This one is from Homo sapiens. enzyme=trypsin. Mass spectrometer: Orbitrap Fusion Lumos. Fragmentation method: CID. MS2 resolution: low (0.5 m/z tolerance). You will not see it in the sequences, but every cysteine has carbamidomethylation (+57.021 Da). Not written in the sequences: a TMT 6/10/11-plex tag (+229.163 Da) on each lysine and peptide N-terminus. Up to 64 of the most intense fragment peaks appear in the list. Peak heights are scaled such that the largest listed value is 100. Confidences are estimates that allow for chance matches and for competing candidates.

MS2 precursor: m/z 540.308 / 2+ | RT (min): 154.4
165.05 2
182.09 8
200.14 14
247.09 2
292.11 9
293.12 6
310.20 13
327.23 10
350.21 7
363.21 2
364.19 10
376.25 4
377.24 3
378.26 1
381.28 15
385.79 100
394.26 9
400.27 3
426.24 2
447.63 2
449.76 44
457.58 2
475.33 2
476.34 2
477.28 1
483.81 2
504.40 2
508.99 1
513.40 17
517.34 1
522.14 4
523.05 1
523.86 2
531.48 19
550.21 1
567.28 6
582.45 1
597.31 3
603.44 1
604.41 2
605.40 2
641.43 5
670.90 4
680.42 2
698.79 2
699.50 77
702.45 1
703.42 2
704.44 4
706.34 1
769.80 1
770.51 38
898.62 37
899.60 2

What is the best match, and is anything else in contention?
AVLWAQY [secure, 99%]

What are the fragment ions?
182.09 [y1], 292.11 [y2-H2O], 310.20 [y2], 363.21 [y3-H2O], 364.19 [y3-NH3], 381.28 [y3], 400.27 [b2], 513.40 [b3], 531.48 [parent-H2O^2+], 567.28 [y4], 680.42 [y5], 699.50 [b4], 770.51 [b5], 898.62 [b6], 899.60 [b6 M+1]

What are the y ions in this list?
y1, y2, y3, y4 and y5.

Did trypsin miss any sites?
None.